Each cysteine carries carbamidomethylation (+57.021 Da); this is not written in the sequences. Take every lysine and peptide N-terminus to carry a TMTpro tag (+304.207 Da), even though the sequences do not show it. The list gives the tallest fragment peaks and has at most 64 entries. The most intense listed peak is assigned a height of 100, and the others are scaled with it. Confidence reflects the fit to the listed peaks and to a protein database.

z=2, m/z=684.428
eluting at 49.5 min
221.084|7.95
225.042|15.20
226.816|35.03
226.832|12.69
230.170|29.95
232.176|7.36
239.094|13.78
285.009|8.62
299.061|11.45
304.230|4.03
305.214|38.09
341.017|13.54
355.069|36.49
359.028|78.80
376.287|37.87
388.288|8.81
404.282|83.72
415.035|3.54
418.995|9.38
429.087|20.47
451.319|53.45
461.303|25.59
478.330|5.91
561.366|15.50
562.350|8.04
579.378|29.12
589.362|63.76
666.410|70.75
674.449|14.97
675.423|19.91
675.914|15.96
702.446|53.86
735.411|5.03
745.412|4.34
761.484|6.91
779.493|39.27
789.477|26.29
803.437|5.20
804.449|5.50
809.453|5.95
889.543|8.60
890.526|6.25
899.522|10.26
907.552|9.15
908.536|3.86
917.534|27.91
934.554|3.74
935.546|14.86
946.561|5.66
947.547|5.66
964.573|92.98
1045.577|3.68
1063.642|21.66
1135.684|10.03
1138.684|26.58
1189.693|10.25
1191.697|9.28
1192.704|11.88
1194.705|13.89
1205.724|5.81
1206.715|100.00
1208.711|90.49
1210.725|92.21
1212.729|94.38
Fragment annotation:
y1 +K	451.319
y2 +Q	579.378
y3 +S	666.410
y4 +L	779.493
y5 +Q	907.552
y6 +G	964.573
b1 +V	404.282
b2 +G	461.303
b3 +Q	589.362
b4 +L	702.446
b5 +S	789.477
b6 +Q	917.534
y2-17	562.350
y4-18	761.484
y5-18	889.543
y5-17	890.526
y6-18	946.561
y6-17	947.547
b6-18	899.522
a1	376.287
a3	561.366
a4	674.449
precursor-18^2+	675.423
precursor-17^2+	675.914
cleaved tag	305.214
Candidates, best first:
#1 VGQLSQK, 0.99
Elemental formula: C48[13C]14H108N12[15N]4O17; Matched intensity: 47%; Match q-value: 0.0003; Protein's organism: Bdellovibrio bacteriovorus; Neutral mass: 1366.841 Da

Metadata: Sample source (organism): Bdellovibrio bacteriovorus HD100. Conditions of this sample: strain: HD100 and K-12 MG1655; material: cell pellet; genotype: wild type; medium: Ca/HEPES buffer. For digestion, trypsin was used. Which instrument? Orbitrap Fusion Lumos.